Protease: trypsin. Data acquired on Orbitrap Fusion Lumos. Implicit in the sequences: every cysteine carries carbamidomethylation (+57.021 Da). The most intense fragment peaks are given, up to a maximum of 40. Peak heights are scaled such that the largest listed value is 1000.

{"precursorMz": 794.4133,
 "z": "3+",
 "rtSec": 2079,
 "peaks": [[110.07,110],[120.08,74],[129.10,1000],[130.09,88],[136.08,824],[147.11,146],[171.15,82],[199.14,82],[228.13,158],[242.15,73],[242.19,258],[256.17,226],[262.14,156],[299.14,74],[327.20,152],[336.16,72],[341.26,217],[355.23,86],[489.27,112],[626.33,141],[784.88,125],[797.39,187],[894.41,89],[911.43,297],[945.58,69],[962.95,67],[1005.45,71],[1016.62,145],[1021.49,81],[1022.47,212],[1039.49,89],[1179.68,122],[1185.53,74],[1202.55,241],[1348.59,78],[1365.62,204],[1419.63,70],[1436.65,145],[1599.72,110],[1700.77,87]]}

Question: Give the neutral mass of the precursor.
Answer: Result 2380.218 Da; calc: (m/z − 1.00728) × 3.

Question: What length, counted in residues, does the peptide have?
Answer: The peptide is 20 residues long.

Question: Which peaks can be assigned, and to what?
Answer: 147.11 y1 +K; 262.14 y2 +D; 489.27 y4 +NI; 626.33 y5 +H; 797.39 y7 +GN; 911.43 y8 +N; 1039.49 y9 +Q; 1202.55 y10 +Y; 1365.62 y11 +Y; 1436.65 y12 +A; 1599.72 y13 +Y; 1700.77 y14 +T; 242.19 b2 +IK; 341.26 b3 +V; 945.58 b8; 1016.62 b9 +A; 1179.68 b10 +Y; 129.10 y1-18; 130.09 y1-17; 894.41 y8-17; 1021.49 y9-18; 1022.47 y9-17; 1185.53 y10-17; 1348.59 y11-17; 1419.63 y12-17; 962.95 y16-17(2+); 171.15 internal VV-28; 199.14 internal VV; 228.13 internal VQ; 242.15 internal QL; 327.20 internal VVQ; 336.16 internal TYA; 110.07 imm. H; 136.08 imm. Y

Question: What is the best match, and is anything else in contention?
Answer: IKVVQLTYAYYQNGNHNIDK
ID confidence: 0.99

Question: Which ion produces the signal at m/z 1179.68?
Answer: Peak at m/z 1179.68, assigned b10: the first 10 residues (IKVVQLTYAY), charge 1+.